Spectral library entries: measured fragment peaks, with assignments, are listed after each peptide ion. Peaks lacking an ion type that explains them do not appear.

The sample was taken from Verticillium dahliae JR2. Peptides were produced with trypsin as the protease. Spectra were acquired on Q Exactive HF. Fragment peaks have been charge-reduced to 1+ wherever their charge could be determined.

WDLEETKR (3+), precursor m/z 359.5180
84.045 24 imm. E-18
84.081 9 imm. K-17
86.097 44 imm. L/I
102.056 23 imm. E
112.088 3 imm. R-17
143.598 3 y2-17^2+
158.093 3 y1-17
159.092 68 imm. W
175.119 62 y1
193.628 4 y3-18^2+
201.124 100 int(DL-28)
202.634 28 y3^2+
215.139 5 int(LE-28)
229.118 20 int(DL)
243.134 4 int(LE)
258.150 12 y4-18^2+
302.111 3 b2
303.213 13 y2
331.675 5 y5^2+
404.263 26 y3
436.731 6 y7-18^2+
445.732 18 y7^2+
515.290 10 y4-18
533.303 39 y4
644.336 48 y5-18
662.347 64 y5
775.430 22 y6
Confidence: 99%

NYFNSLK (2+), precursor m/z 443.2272
84.081 22 imm. K-17
86.097 79 imm. L/I
87.056 32 a1
120.081 45 imm. F
129.102 44 y1-18
130.086 22 y1-17
136.076 71 imm. Y
147.113 49 y1
202.082 7 int(NS)
250.118 100 a2
260.198 9 y2
261.086 4 b2-17
262.118 15 int(FN)
278.112 4 b2
297.153 4 int(NSL-18)
315.168 4 int(NSL)
331.139 10 int(FNS-18)
347.229 21 y3
349.151 12 int(FNS)
461.272 45 y4
522.200 3 b4-17
608.340 64 y5
771.402 5 y6
Confidence: 99%

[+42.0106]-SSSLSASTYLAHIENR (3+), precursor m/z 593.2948
130.050 16 b1
131.082 12 int(SA-28)
136.076 24 imm. Y
157.061 7 int(SS-18)
157.134 12 int(LA-28)
159.077 14 int(SA)
173.129 19 int(SL-28)
175.071 8 int(SS)
175.119 17 y1
185.128 7 int(LA)
199.072 20 b2-18
201.124 19 int(SL)
286.103 68 b3-18
289.162 30 y2
304.114 19 b3
370.195 7 y6^2+
399.187 29 b4-18
417.199 7 b4
418.204 24 y3
531.289 30 y4
668.347 92 y5
739.386 100 y6
852.470 76 y7
1015.534 47 y8
1116.578 25 y9
1203.609 50 y10
1274.648 33 y11
1343.662 13 y12-18
1361.684 71 y12
1474.770 18 y13
Confidence: 99%

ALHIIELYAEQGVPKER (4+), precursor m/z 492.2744
136.076 64 imm. Y
173.092 9 int(AE-28)
175.119 9 y1
201.086 12 int(AE)
207.113 14 int(YA-28)
223.154 4 int(LH-28)
235.108 8 int(YA)
240.100 3 int(EQ-18)
251.150 9 int(LH)
258.109 3 int(EQ)
265.158 9 y4^2+
285.155 11 int(QGV)
322.188 50 b3
329.145 3 int(AEQ)
364.150 2 int(YAE)
364.234 3 int(LHI)
386.165 7 int(AEQG)
398.227 10 y7-18^2+
398.719 8 y7-17^2+
407.228 4 y7^2+
435.270 34 b4
462.747 10 y8-18^2+
471.755 4 y8^2+
512.280 4 y4-17
529.310 100 y4
548.353 19 b5
628.375 4 y5
677.399 48 b6
685.401 48 y6
790.490 17 b7
813.453 18 y7
942.504 8 y8
1013.534 40 y9
1176.612 12 y10
Confidence: 99%

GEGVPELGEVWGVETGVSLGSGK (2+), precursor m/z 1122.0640
159.077 4 a2
187.072 18 b2
199.108 7 int(PE-28)
204.135 7 y2
227.103 32 int(PE)
244.093 43 b3
244.128 4 int(GVS)
291.166 7 y3
300.154 5 int(ELG)
315.166 44 a4
340.187 30 int(PEL)
343.161 15 b4
348.188 25 y4
397.208 9 int(PELG)
399.225 4 int(LGEV)
461.271 12 y5
472.218 3 int(GEVW)
526.251 34 int(PELGE)
541.260 3 a6
548.304 42 y6
569.257 5 b6
625.319 34 int(PELGEV)
647.378 5 y7
654.345 12 a7
664.329 4 b7-18
682.343 12 b7
704.395 20 y8
805.441 24 y9
840.413 4 a9
868.412 14 b9
916.477 6 y10-18
934.484 40 y10
949.469 3 b10-18
967.482 15 b10
1033.553 13 y11
1090.574 71 y12
1153.552 4 b11
1258.648 6 y13-18
1276.652 90 y13
1375.723 32 y14
1504.762 11 y15
1561.783 52 y16
1674.871 20 y17
1803.907 5 y18
1882.960 11 y19-18
1883.940 3 y19-17
1900.968 100 y19
Confidence: 99%